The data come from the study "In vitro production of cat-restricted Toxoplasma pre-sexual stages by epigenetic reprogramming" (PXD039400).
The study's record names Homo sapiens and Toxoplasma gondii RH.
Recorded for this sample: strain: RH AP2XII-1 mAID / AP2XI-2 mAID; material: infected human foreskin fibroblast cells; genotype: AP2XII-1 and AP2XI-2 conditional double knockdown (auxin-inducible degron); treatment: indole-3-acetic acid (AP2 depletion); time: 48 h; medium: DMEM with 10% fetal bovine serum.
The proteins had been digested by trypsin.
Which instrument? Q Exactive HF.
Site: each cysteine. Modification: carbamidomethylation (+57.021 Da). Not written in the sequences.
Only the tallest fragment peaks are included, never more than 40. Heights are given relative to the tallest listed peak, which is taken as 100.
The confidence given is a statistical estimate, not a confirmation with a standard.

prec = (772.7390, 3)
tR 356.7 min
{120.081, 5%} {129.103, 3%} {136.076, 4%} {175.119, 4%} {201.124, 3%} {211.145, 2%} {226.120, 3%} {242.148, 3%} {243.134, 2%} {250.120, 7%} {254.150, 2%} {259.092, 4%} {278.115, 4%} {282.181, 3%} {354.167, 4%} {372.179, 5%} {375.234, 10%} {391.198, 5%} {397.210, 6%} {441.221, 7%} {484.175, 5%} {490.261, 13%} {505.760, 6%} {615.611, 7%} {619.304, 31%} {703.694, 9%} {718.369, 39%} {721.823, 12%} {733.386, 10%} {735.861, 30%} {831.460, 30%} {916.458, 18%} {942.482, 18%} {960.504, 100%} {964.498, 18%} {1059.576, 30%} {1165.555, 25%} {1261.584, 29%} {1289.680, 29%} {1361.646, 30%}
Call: EEILSNGATISAAVELVEDSIR
Est. probability: 0.99
Theoretical neutral mass: 2315.1856 Da
Share of listed intensity explained: 58%
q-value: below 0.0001
Organism: Toxoplasma gondii
Peaks accounted for: 960.50 (y_8) | 718.37 (y_6) | 619.30 (y_5) | 1059.58 (y_9) | 831.46 (y_7) | 964.50 (y_19-NH3^2) | 916.46 (y_18^2) | 942.48 (y_8-H2O) | 490.26 (y_4) | 375.23 (y_3) | 372.18 (b_3) | 259.09 (b_2) | 175.12 (y_1) | 354.17 (b_3-H2O) | 242.15 (internal AAV) | 201.12 (internal LS) | 243.13 (internal EI)